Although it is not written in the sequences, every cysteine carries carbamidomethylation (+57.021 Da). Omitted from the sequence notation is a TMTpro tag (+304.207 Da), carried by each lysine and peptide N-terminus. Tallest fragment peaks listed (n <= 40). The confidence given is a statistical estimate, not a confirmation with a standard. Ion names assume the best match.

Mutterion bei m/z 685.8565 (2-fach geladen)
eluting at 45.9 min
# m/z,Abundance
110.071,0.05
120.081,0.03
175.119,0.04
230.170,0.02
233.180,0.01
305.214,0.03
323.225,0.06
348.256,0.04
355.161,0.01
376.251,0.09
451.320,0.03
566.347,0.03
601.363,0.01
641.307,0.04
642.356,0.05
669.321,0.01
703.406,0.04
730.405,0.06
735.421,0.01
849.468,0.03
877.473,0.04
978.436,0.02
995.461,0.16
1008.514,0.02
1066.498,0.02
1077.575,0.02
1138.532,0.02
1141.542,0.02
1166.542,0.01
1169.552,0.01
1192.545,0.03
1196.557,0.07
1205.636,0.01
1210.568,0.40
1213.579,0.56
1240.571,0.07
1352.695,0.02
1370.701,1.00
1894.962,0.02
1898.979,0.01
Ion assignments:
| m/z | ion |
|---|---|
| 175.12 | y1 +R |
| 641.31 | y5 |
| 995.46 | y8 +PQE |
| 376.25 | b1 +A |
| 601.36 | b3 +PQ |
| 730.41 | b4 +E |
| 877.47 | b5 +F |
| 1008.51 | b6 +M |
| 978.44 | y8-NH3 |
| 348.26 | a1 |
| 1370.70 | prec |
| 120.08 | imm(F) |
| 305.21 | cleaved tag |
Interpretation: APQEFMTSR, probability 99%
Calculated mass: 1369.6985 Da
Backbone bonds with an ion: 6 of 8
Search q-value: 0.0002
Organism: Rattus norvegicus
Residues whose order the peaks leave open: P2-Q3, T7-S8

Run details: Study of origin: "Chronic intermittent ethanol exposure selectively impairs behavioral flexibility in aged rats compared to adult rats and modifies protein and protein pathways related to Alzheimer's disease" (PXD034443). Species sampled: Rattus norvegicus. Recorded for this sample: material: hippocampus; time: aged (70 weeks old at start); tmt mix: ethanol gavage and water gavage rats; fraction: 23. The protease here was trypsin. MS used: Q Exactive HF.